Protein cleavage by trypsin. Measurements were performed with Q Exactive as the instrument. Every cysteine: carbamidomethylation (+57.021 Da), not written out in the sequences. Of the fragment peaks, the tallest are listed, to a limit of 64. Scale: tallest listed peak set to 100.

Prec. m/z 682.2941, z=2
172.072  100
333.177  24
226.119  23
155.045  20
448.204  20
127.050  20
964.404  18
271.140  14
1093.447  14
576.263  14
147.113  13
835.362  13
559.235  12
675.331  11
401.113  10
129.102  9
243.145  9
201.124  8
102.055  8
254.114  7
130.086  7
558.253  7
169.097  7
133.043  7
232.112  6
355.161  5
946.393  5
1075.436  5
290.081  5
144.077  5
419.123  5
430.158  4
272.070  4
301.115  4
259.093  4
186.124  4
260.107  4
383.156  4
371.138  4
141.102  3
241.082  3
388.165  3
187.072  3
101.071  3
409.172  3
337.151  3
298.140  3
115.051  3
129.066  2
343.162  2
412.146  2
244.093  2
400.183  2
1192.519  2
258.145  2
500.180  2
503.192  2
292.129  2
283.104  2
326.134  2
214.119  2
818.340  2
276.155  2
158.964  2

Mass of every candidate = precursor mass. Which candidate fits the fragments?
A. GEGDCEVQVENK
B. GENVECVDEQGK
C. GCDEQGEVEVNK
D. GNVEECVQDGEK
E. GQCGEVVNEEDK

(D)
How many b and y ions match? 3 for A, 8 for B, 1 for C, 13 for D and 1 for E.

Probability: 0.99
Matched peaks:
* 147.113 = y1
* 276.155 = y2
* 333.177 = y3
* 448.204 = y4
* 576.263 = y5
* 675.331 = y6
* 835.362 = y7
* 964.404 = y8
* 1093.447 = y9
* 1192.519 = y10
* 172.072 = b2
* 271.140 = b3
* 400.183 = b4
* 129.102 = y1-18
* 130.086 = y1-17
* 258.145 = y2-18
* 558.253 = y5-18
* 559.235 = y5-17
* 818.340 = y7-17
* 946.393 = y8-18
* 1075.436 = y9-18
* 155.045 = b2-17
* 254.114 = b3-17
* 383.156 = b4-17
* 144.077 = a2
* 243.145 = a3
* 186.124 = int. NV-28
* 187.072 = int. GE
* 214.119 = int. NV
* 232.112 = int. CV-28
* 241.082 = int. EE-18
* 244.093 = int. QD
* 259.093 = int. EE
* 260.107 = int. CV
* 272.070 = int. EC-18
* 290.081 = int. EC
* 301.115 = int. QDG
* 343.162 = int. NVE
* 388.165 = int. CVQ
* 401.113 = int. EEC-18
* 419.123 = int. EEC
* 430.158 = int. QDGE
* 503.192 = int. CVQD
* 101.071 = imm Q
* 102.055 = imm E
* 133.043 = imm C(cam)